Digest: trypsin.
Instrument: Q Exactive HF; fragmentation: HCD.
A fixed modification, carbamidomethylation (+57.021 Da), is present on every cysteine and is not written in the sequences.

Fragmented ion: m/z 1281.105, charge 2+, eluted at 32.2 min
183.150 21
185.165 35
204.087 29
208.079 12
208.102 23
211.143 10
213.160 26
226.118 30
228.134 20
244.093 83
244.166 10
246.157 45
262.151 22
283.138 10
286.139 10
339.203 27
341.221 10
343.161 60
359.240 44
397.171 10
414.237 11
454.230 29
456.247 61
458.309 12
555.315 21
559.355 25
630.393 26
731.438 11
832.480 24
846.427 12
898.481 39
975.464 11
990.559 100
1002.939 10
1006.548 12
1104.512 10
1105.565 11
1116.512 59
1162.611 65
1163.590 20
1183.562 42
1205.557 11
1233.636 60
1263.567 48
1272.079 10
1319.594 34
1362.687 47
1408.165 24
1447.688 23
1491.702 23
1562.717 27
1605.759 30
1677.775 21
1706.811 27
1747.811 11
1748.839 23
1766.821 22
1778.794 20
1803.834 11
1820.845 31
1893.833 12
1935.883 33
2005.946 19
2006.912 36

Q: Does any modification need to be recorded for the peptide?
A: Negative.

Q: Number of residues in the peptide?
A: Residue count: 22.

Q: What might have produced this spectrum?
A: ESLPLQDTDDKNTEEEELNVSR
Conf.: high, 99%

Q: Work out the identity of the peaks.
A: {"y2": 262.151, "y7": 846.427, "y8": 975.464, "y17-NH3++": 1002.939, "y9": 1104.512, "y19++": 1116.512, "y10": 1205.557, "precursor-H2O++": 1272.079, "y11": 1319.594, "y12": 1447.688, "y13": 1562.717, "y14": 1677.775, "y15": 1778.794, "y16": 1893.833}